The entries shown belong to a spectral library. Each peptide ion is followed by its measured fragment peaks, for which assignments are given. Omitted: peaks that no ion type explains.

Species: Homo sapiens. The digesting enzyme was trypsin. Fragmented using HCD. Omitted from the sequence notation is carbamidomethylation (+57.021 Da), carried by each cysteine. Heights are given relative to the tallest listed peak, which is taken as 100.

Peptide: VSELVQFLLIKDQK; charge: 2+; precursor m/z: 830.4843
101.071=10 imm. Q;102.055=19 imm. E;120.081=45 imm. F;129.102=36 y1-H2O+;130.086=10 y1-NH3+;147.113=21 y1+;159.112=13 a2+;169.097=23 b2-H2O+;185.164=15 int. LV-CO;187.107=27 b2+;
199.071=12 int. SE-H2O;213.159=13 int. LV;215.139=8 int. EL-CO;217.081=20 int. SE;228.133=22 int. VQ;243.133=14 int. EL;257.160=22 y2-H2O+;258.144=36 y2-NH3+;275.170=41 y2+;298.139=76 b3-H2O+;
316.149=72 b3+;330.164=38 int. SEL;372.190=7 y3-H2O+;374.242=9 int. FLL;375.203=8 int. VQF;389.218=10 int. QFL;390.197=40 y3+;401.239=29 a4+;411.222=17 b4-H2O+;429.233=100 b4+;
500.308=17 a5+;502.301=8 int. QFLL;510.290=10 b5-H2O+;518.292=76 y4+;528.302=27 b5+;616.374=11 y10++;631.375=42 y5+;656.361=8 b6+;672.910=9 y11++;744.461=46 y6+;
780.953=19 y13++;803.433=13 b7+;857.547=46 y7+;916.511=15 b8+;1004.616=60 y8+;1029.584=9 b9+;1114.648=8 y9-H2O+;1115.648=38 y9-NH3+;1132.673=80 y9+;1231.741=47 y10+;
1232.740=48 y10+ isotope;1344.822=12 y11+;1385.802=23 b12+;1386.799=27 b12+ isotope
ID confidence: almost certain, 99%